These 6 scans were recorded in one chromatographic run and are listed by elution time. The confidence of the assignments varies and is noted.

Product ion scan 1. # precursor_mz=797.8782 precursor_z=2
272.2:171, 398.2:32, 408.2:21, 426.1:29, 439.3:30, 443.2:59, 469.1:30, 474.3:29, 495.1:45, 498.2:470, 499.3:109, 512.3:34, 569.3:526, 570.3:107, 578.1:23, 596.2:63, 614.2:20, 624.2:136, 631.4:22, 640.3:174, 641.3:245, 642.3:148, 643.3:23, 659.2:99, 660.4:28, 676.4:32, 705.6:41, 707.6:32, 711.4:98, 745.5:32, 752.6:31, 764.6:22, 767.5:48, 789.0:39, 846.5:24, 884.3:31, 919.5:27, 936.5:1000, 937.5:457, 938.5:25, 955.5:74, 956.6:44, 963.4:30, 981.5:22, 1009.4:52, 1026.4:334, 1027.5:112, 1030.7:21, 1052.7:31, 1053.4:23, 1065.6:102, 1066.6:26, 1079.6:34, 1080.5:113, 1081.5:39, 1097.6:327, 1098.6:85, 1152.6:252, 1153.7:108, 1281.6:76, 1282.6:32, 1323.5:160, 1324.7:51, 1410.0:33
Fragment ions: y2 = 272.2; y4 = 498.2; y5 = 569.3; y6 = 640.3; y7 = 711.4; y9 = 936.5; y10 = 1065.6; y11 = 1152.6; y12 = 1281.6; b5 = 443.2; b7 = 659.2; b9 = 884.3; b10 = 955.5; b11 = 1026.4; b12 = 1097.6; b14 = 1323.5; y9-NH3 = 919.5; b5-NH3 = 426.1; b6-H2O = 512.3; b7-H2O = 641.3; b11-NH3 = 1009.4; b12-NH3 = 1080.5; a7 = 631.4; prec-H2O(2+) = 789.0; y4 iso1 = 499.3; y5 iso1 = 570.3; y9 iso1 = 937.5; b10 iso1 = 956.6; b11 iso1 = 1027.5; y10 iso1 = 1066.6; b12-NH3 iso1 = 1081.5; b12 iso1 = 1098.6; y11 iso1 = 1153.7; y12 iso1 = 1282.6
Interpretation: [+57.0215]-GAGAESEPQAAAPEPR (0.55)

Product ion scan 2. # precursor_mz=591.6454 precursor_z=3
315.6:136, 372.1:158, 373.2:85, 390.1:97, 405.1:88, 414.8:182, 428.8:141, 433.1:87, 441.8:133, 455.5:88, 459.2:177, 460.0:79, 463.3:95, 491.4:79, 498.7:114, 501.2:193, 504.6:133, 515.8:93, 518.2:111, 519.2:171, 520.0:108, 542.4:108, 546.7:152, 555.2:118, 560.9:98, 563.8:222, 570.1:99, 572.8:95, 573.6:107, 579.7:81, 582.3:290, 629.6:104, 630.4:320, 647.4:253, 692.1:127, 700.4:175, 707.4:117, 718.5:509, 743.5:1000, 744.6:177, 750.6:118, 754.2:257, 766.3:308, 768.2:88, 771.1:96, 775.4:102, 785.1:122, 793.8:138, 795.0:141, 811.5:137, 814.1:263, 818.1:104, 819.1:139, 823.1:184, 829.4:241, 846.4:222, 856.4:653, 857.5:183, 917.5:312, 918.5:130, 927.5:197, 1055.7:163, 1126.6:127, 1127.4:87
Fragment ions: y3 = 390.1; y4 = 519.2; y5 = 647.4; y6 = 718.5; y7 = 846.4; y8 = 917.5; y8(2+) = 459.2; y9(2+) = 515.8; y14(2+) = 823.1; b5 = 630.4; b6 = 743.5; b7 = 856.4; b7(2+) = 428.8; b8 = 927.5; b9 = 1055.7; b10 = 1126.6; y6-H2O = 700.4; b4 or y4-H2O = 501.2; b14(2+) or y14-H2O(2+) = 814.1; b6 iso1 = 744.6; b7 iso1 = 857.5; y8 iso1 = 918.5; b10 iso1 = 1127.4
Interpretation: [+57.0215]-ASREEILAQAKENEK (0.85)
PTMs: carbamidomethylation on the N-terminus | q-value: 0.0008 | Order not fixed by the main ion series: S2-E5, N13-K15

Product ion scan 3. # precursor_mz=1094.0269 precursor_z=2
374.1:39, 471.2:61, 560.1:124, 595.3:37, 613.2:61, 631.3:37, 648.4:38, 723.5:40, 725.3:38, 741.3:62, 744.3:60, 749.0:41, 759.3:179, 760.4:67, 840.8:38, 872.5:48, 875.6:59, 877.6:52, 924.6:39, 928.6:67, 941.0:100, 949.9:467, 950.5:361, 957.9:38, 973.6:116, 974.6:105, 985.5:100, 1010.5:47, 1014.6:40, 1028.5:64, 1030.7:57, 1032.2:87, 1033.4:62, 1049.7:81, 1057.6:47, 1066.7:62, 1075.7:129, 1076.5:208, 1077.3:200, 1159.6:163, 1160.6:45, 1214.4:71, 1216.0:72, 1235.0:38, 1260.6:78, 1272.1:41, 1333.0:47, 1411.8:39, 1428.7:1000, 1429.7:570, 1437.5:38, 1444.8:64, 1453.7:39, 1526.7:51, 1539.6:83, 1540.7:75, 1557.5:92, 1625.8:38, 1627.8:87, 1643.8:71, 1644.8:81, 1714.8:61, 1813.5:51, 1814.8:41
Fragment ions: y3 = 374.1; y5 = 560.1; y7 = 744.3; y8 = 872.5; y9 = 973.6; y11 = 1159.6; y12 = 1260.6; y14 = 1428.7; y16 = 1643.8; y17 = 1714.8; y19(2+) = 949.9; y20(2+) = 985.5; b7 = 631.3; b8 = 759.3; b11 = 1028.5; b13 = 1214.4; b17 = 1627.8; y4-H2O = 471.2; y16-H2O = 1625.8; y19-H2O(2+) = 941.0; b7-H2O = 613.2; b8-H2O = 741.3; b11-H2O = 1010.5; b8 iso1 = 760.4; y11 iso1 = 1160.6; y14 iso1 = 1429.7; y16 iso1 = 1644.8
Interpretation: C[+57.0215]GAPSASQPATADTQAIADQVK (0.99)
PTMs: carbamidomethylation on C1 | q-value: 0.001 | Specificity: one end was not made by the enzyme | Order not fixed by the main ion series: C1-G2, P4-S5, P9-A10, A12-D13, A16-I17, A18-D19, Q20-K22

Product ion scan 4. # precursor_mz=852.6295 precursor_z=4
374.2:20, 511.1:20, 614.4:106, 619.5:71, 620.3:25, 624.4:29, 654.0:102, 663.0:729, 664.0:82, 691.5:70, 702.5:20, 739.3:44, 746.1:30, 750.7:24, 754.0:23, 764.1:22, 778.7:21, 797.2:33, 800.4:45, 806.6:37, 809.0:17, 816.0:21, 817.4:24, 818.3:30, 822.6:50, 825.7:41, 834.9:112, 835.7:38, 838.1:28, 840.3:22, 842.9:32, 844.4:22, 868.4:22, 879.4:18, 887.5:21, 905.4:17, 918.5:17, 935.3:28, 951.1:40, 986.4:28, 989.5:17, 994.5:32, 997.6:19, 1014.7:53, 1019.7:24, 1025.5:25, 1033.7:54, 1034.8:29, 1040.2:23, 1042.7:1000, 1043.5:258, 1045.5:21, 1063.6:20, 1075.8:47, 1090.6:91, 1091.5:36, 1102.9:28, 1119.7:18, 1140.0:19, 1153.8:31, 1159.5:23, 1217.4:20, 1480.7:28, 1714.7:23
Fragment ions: y9 = 1090.6; y10(2+) = 614.4; y11(2+) = 663.0; b17(2+) = 1042.7; b19(2+) = 1159.5; y11-H2O(2+) = 654.0; b7-H2O = 844.4; y9 iso1 = 1091.5
Interpretation: [+57.0215]-LAKEYEATLEEC[+57.0215]C[+57.0215]AKDDPHAC[+57.0215]YSTVFDK (0.10); LAKEYEATLEEC[+57.0215]C[+57.0215]AKD[+57.0215]DPHAC[+57.0215]YSTVFDK (0.05); LAKEYEATLEEC[+57.0215]C[+57.0215]AKDD[+57.0215]PHAC[+57.0215]YSTVFDK (0.05); LAKEYEATLEEC[+57.0215]C[+57.0215]AK[+57.0215]DDPHAC[+57.0215]YSTVFDK (0.05)

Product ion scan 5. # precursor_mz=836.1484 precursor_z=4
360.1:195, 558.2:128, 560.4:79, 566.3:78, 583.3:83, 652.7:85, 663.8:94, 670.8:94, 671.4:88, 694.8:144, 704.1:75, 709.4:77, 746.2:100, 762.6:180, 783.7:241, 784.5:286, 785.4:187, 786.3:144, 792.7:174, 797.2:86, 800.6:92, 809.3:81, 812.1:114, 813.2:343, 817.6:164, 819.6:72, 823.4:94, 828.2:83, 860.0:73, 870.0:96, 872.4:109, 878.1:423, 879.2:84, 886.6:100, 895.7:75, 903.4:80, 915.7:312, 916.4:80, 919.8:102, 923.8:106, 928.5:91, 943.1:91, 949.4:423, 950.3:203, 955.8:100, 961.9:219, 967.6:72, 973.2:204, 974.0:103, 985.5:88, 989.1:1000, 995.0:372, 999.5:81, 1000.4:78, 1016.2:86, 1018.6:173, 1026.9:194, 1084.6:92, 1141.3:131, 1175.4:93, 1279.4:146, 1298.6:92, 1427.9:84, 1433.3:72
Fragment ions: y3 = 360.1; y5 = 560.4; y10 = 1175.4; b7 = 819.6; b13(2+) = 709.4; b16(2+) = 919.8; b18(2+) = 1026.9; b22(2+) = 1279.4; b25(3+) = 961.9; b26(3+) = 995.0; y6-NH3 = 671.4; b25-H2O(2+) = 1433.3
Interpretation: [+57.0215]-HLTPVTLELGGKNPC[+57.0215]YVDDDC[+57.0215]DPQTVANR (0.20); H[+57.0215]LTPVTLELGGKNPC[+57.0215]YVDDDC[+57.0215]DPQTVANR (0.05)

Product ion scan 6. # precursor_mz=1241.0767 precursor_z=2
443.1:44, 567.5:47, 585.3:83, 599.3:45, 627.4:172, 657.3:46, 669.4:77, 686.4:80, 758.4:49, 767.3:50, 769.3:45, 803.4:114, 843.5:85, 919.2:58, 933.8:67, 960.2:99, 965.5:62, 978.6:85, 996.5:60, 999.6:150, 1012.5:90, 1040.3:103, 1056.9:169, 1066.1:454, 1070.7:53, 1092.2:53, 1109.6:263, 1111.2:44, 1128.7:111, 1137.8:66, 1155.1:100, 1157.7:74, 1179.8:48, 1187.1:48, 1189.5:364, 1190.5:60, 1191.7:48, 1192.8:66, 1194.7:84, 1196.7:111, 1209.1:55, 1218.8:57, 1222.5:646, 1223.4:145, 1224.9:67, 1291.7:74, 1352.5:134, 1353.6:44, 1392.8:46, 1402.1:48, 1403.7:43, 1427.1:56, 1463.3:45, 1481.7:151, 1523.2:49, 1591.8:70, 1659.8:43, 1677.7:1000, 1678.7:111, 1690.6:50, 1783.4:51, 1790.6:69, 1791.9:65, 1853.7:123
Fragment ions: y6 = 627.4; y8 = 843.5; y12 = 1189.5; y13 = 1352.5; y14 = 1481.7; y16 = 1677.7; y18(2+) = 960.2; y20(2+) = 1066.1; y21(2+) = 1109.6; b7 = 803.4; b9 = 999.6; b10 = 1128.7; b11 = 1291.7; b17 = 1853.7; y16-H2O = 1659.8; y12 iso1 = 1190.5; y13 iso1 = 1353.6; y16 iso1 = 1678.7
Interpretation: YVSPDQLPVEYGGTMTDPDGNPK isolated at M+1 (0.90)
PTMs: none | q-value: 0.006 | Order not fixed by the main ion series: Y1-V2, P4-D5, Q6-L7, P8-V9, G12-M15, T16-D17, P18-K23

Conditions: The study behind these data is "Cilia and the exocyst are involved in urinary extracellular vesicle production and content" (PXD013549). In terms of species, the sample is from Canis lupus familiaris. The study asks how the exocyst subunit Exoc5, needed for ciliogenesis, affects the number and protein content of extracellular vesicles released by kidney tubule (MDCK) cells. Vesicles from control, Exoc5 knockdown and EXOC5 overexpressing MDCK cells, each in triplicate, were analysed by shotgun proteomics. Experimental condition: strain: MDCK; material: extracellular vesicles from conditioned medium; medium: MEM with 5% exosome-depleted FBS; extract: ultracentrifugation pellet, tryptic digest. Proteolysis was carried out with trypsin. Run on LTQ Orbitrap Elite. Expect fragment mass errors of up to 0.5 m/z.